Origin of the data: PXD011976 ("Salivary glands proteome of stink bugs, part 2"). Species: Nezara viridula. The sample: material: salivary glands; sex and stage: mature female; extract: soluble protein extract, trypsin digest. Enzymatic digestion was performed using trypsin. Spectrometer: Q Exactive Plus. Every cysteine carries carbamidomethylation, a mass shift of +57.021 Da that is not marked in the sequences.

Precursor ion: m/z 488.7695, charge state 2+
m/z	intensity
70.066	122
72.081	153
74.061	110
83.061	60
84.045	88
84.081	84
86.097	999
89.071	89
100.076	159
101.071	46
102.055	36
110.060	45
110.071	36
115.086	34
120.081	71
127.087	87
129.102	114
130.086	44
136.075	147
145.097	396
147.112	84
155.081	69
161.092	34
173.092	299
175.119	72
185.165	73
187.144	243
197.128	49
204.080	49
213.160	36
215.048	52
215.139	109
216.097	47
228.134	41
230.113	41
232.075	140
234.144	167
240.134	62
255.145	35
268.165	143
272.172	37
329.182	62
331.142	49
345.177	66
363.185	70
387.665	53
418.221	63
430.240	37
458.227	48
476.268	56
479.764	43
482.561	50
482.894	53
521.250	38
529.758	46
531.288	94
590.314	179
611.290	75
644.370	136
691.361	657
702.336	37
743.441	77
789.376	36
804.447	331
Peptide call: ATITNLESK
ID confidence: 99%
Modifications: none; Theoretical neutral mass: 975.5237 Da; Precursor error: +0.8 ppm; Explained intensity: 64%; Bonds covered: 7 of 8; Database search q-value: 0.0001; Protein match: Myosin motor domain-containing protein (NEZAVI_LOCUS5742, A0A9P0EHI9); Protein positions: 1609-1617; Taxon: Nezara viridula; Measured neutral mass: 975.524 Da; Order not fixed by the main ion series: A1-T2
Fragment assignments:
y1	147.112
y2	234.144
y3	363.185
y4	476.268
y5	590.314
y6	691.361
y7	804.447
b2	173.092
y1-H2O	129.102
y1-NH3	130.086
y3-H2O	345.177
b2-H2O	155.081
b3-H2O	268.165
a2	145.097
p-H2O++	479.764
int TI-CO	187.144
int TI-H2O	197.128
int TI	215.139
int TN	216.097
int NL	228.134
int ITN	329.182
imm. T	74.061
imm. E-H2O	84.045
imm. K-NH3	84.081
imm. L/I	86.097
imm. E	102.055